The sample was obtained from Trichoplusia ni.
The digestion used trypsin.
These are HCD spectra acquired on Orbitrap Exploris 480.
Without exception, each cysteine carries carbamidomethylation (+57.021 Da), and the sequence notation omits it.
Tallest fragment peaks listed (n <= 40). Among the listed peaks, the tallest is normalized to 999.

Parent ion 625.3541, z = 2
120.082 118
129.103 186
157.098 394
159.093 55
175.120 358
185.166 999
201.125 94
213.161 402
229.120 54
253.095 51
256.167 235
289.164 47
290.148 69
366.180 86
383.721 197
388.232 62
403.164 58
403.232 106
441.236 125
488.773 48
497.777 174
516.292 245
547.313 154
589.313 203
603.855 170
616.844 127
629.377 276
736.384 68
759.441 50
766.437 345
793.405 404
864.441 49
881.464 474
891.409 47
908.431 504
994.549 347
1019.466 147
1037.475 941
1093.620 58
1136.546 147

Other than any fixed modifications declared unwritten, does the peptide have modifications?
Yes: carbamylation on the N-terminus.

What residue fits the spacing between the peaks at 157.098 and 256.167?
The spacing of 99.069 matches valine (V), whose residue mass is 99.068.

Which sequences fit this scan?
(+43.01)-LVIDHIQVNR - 90%

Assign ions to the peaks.
175.120 y1, 289.164 y2, 388.232 y3, 516.292 y4, 629.377 y5, 766.437 y6, 383.721 y6²⁺, 881.464 y7, 441.236 y7²⁺, 994.549 y8, 497.777 y8²⁺, 1093.620 y9, 547.313 y9²⁺, 157.098 b1, 256.167 b2, 864.441 y7-NH3, 488.773 y8-H2O²⁺, 129.103 a1, 616.844 precursor-NH3²⁺, 185.166 int VI-CO, 201.125 int ID-CO, 213.161 int VI, 229.120 int ID, 253.095 int DH, 366.180 int IDH

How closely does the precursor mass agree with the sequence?
The calculated value is m/z 625.3542, and the resulting error is -0.2 ppm.

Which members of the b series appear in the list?
b1 and b2.

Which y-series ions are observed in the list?
y1, y2, y3, y4, y5, y6, y7, y8 and y9.